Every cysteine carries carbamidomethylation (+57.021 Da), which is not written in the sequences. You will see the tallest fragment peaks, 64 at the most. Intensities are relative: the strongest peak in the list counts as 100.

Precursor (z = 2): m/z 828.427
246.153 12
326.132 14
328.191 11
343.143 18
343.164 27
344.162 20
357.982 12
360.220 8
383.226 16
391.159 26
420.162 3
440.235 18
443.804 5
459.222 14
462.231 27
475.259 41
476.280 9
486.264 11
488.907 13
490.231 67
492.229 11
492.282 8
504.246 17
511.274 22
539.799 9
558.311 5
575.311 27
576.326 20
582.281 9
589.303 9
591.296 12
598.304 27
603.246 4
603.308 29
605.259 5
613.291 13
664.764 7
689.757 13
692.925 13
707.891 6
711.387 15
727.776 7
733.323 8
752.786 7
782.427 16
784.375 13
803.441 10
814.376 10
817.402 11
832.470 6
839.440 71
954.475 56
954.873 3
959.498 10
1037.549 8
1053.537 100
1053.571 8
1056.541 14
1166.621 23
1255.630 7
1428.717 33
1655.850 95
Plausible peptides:
1) VQDFIVDGALSAGHAR [very strong]
Calculated monoisotopic mass: 1654.8427 Da
Matched intensity: 63%
Backbone bonds with an ion: 12 of 15
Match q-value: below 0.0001
Taxon: Brucella abortus
Residues whose order the peaks leave open: V1-Q2, G13-H14, A15-R16
Labelled peaks: y(2) 246.153; b(3)-NH3 326.132; b(3) 343.164; internal QDF 391.159; y(4) 440.235; a(4) 462.231; b(4) 490.231; internal QDFI 504.246; y(5) 511.274; y(12)-NH3^2+ 575.311; y(6) 598.304; b(5) 603.308; y(7) 711.387; y(8) 782.427; b(7) 817.402; y(9) 839.440; y(10) 954.475; y(11) 1053.537; y(12) 1166.621; b(13)-H2O 1255.630; y(14) 1428.717; precursor 1655.850

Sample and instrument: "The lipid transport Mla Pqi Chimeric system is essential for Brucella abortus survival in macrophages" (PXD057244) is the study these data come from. Species: Brucella abortus. Conditions of this sample: material: cell lysate; extract: Strep-tag affinity pull-down of MpcA (MagStrep XT beads). The protease used was trypsin. Recorded on timsTOF Pro.